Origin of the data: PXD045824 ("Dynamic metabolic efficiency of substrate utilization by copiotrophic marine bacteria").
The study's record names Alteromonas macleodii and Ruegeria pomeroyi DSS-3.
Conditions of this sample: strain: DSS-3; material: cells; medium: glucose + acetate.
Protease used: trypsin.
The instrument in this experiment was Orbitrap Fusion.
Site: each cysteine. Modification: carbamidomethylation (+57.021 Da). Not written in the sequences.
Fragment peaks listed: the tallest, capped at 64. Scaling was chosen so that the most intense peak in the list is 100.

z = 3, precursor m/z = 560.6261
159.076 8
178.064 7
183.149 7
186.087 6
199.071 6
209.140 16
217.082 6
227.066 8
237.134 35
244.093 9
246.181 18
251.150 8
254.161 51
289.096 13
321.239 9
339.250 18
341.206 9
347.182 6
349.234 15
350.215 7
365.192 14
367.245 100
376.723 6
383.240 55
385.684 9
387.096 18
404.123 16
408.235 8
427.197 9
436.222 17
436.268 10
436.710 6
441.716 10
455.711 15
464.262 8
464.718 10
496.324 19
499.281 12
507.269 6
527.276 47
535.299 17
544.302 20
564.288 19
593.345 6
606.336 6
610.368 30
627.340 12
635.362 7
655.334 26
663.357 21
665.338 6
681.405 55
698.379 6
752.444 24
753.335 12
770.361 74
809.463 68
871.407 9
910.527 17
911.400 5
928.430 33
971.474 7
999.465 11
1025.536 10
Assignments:
m/z 246.181: y2 +VK
m/z 383.240: y3 +H
m/z 496.324: y4 +I
m/z 610.368: y5 +N
m/z 681.405: y6 +A
m/z 341.206: y6++
m/z 752.444: y7 +A
m/z 376.723: y7++
m/z 809.463: y8 +G
m/z 1025.536: y10 +DT
m/z 254.161: b2 +RP
m/z 367.245: b3 +I
m/z 527.276: b4 +C
m/z 655.334: b5 +Q
m/z 770.361: b6 +D
m/z 385.684: b6++
m/z 871.407: b7 +T
m/z 928.430: b8 +G
m/z 464.718: b8++
m/z 999.465: b9 +A
m/z 593.345: y5-NH3
m/z 237.134: b2-NH3
m/z 349.234: b3-H2O
m/z 350.215: b3-NH3
m/z 753.335: b6-NH3
m/z 911.400: b8-NH3
m/z 455.711: b8-H2O++
m/z 339.250: a3
m/z 499.281: a4
m/z 627.340: a5
m/z 971.474: a9
m/z 159.076: int(TG)
m/z 186.087: int(AN)
m/z 199.071: int(DT-H2O)
m/z 217.082: int(DT)
m/z 244.093: int(QD)
m/z 251.150: int(IH)
m/z 289.096: int(CQ)
m/z 365.192: int(NIH)
m/z 404.123: int(CQD)
m/z 464.262: int(NIHV)
Putative peptide: RPICQDTGAANIHVK
Posterior probability: 99%
Modifications: only the fixed ones
Elemental formula: C70H118N24O22S
Monoisotopic mass: 1678.8573 Da
Mass error: -0.5 ppm
Intensity explained: 78%
From protein: Fumarate hydratase class I (SPO1498, Q5LTB6)
Precursor neutral mass: 1678.856 Da